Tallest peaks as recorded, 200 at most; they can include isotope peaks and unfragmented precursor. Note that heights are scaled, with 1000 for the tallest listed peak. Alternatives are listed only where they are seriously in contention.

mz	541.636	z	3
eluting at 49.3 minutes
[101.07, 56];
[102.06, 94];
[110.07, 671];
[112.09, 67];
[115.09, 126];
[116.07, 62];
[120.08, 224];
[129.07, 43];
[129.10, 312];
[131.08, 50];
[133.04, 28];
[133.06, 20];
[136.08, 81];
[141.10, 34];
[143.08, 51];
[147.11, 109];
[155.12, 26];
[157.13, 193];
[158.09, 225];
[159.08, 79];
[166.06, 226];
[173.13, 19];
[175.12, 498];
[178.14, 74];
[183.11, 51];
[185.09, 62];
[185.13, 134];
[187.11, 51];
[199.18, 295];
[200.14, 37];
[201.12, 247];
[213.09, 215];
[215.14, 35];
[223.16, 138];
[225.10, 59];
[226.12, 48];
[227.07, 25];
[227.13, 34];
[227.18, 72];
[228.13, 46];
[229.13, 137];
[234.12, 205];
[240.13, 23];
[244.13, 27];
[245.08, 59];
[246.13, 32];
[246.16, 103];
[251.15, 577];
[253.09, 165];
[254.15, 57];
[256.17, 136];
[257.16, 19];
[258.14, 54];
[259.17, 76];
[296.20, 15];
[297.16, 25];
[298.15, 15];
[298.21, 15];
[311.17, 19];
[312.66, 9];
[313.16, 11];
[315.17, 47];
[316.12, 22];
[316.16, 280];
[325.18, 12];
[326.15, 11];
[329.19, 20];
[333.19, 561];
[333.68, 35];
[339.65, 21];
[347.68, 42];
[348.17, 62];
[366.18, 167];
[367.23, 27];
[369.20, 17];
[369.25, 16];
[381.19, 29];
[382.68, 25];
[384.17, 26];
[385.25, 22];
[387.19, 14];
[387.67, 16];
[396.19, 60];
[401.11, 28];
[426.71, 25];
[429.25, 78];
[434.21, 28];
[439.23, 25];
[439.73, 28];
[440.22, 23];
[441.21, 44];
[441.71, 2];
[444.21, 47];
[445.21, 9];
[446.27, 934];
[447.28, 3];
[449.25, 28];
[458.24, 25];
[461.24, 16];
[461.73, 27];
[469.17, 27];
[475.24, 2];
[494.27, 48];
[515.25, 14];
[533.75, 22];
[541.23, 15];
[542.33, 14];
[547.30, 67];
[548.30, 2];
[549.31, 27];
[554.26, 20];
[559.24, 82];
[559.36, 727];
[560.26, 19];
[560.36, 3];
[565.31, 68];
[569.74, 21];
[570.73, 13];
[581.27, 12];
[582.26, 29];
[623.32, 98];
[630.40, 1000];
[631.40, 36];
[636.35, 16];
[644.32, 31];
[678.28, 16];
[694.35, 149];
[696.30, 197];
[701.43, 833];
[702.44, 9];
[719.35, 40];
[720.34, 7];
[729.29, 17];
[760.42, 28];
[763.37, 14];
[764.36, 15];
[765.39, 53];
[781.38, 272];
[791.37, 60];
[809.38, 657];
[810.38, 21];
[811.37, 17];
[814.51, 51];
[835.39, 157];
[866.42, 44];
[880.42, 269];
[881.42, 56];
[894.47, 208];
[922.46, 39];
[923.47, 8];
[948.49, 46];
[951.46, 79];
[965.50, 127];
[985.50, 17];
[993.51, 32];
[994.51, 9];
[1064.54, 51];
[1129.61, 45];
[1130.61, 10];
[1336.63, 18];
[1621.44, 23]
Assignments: 102.06 [immonium E] | 110.07 [immonium H] | 112.09 [immonium R-17] | 115.09 [internal AA-28] | 131.08 [internal SA-28] | 143.08 [internal AA] | 157.13 [internal IA-28] | 158.09 [y1-17] | 159.08 [internal SA] | 173.13 [internal IS-28] | 175.12 [y1] | 183.11 [internal IS-18] | 185.13 [internal IA] | 199.18 [internal LI-28] | 200.14 [internal KA] | 201.12 [internal IS] | 223.16 [a2] | 225.10 [internal HD-28] | 227.07 [internal ED-18] | 227.18 [internal LI] | 229.13 [y2-17] | 244.13 [internal DK] | 245.08 [internal ED] | 246.16 [y2] | 251.15 [b2] | 253.09 [internal HD] | 256.17 [internal IAA] | 298.21 [internal ALI] | 311.17 [internal KAE-18] | 315.17 [internal DKA] | 316.12 [internal AED] | 316.16 [y3-17] | 329.19 [internal KAE] | 333.19 [y3] | 347.68 [b6^2+] | 348.17 [b3-18] | 366.18 [b3] | 369.25 [internal IAAL] | 381.19 [internal HDK] | 385.25 [internal ALIS] | 396.19 [b7-18^2+] | 429.25 [y4-17] | 444.21 [internal DKAE] | 445.21 [internal DKAE 13C] | 446.27 [y4] | 447.28 [y4 13C] | 461.73 [b8^2+] | 494.27 [b4] | 547.30 [b5-18] | 548.30 [b5-18 13C] | 559.36 [y5] | 560.36 [y5 13C] | 565.31 [b5] | 630.40 [y6] | 631.40 [y6 13C] | 694.35 [b6] | 701.43 [y7] | 702.44 [y7 13C] | 781.38 [a7] | 791.37 [b7-18] | 809.38 [b7] | 810.38 [b7 13C] | 814.51 [y8] | 894.47 [a8] | 922.46 [b8] | 923.47 [b8 13C] | 965.50 [a9] | 993.51 [b9] | 994.51 [b9 13C] | 1064.54 [b10]
Best candidate: LHDKAEDIAALISAR
Confidence: confident, 99%
Modifications: none | Monoisotopic mass: 1621.8788 Da | Share of listed intensity explained: 72% | Bond coverage: 13 of 14 | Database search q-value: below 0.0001

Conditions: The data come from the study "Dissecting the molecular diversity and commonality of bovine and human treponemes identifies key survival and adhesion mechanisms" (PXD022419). The sample: material: cell pellet. The proteins were cleaved with trypsin. Note that the instrument was Q Exactive.